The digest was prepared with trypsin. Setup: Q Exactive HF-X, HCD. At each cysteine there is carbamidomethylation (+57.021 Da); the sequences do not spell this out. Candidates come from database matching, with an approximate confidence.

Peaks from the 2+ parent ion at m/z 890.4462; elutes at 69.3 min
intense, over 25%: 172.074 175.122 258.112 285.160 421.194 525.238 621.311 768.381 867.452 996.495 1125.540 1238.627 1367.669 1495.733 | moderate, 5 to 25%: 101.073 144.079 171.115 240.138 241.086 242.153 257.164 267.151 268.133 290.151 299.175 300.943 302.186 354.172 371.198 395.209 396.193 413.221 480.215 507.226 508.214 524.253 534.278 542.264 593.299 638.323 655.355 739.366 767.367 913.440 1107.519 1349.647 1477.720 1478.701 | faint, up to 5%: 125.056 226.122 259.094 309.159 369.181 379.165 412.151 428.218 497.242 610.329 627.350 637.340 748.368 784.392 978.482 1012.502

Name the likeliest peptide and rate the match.
1) NGLQELEEVFSLMDR (99%)

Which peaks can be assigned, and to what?
175.122 -> y1 | 290.151 -> y2 | 421.194 -> y3 | 534.278 -> y4 | 621.311 -> y5 | 768.381 -> y6 | 867.452 -> y7 | 996.495 -> y8 | 1125.540 -> y9 | 1238.627 -> y10 | 1367.669 -> y11 | 1495.733 -> y12 | 748.368 -> y12^2 | 172.074 -> b2 | 285.160 -> b3 | 413.221 -> b4 | 542.264 -> b5 | 655.355 -> b6 | 784.392 -> b7 | 913.440 -> b8 | 1012.502 -> b9 | 978.482 -> y8-H2O | 1477.720 -> y12-H2O | 1478.701 -> y12-NH3 | 739.366 -> y12-H2O^2 | 267.151 -> b3-H2O | 268.133 -> b3-NH3 | 395.209 -> b4-H2O | 396.193 -> b4-NH3 | 524.253 -> b5-H2O | 525.238 -> b5-NH3 | 637.340 -> b6-H2O | 638.323 -> b6-NH3 | 767.367 -> b7-NH3 | 144.079 -> a2 | 257.164 -> a3 | 171.115 -> internal GL | 241.086 -> internal EE-H2O | 242.153 -> internal LQ | 258.112 -> internal QE | 259.094 -> internal EE | 299.175 -> internal GLQ | 371.198 -> internal LQE | 428.218 -> internal GLQE | 101.073 -> immonium Q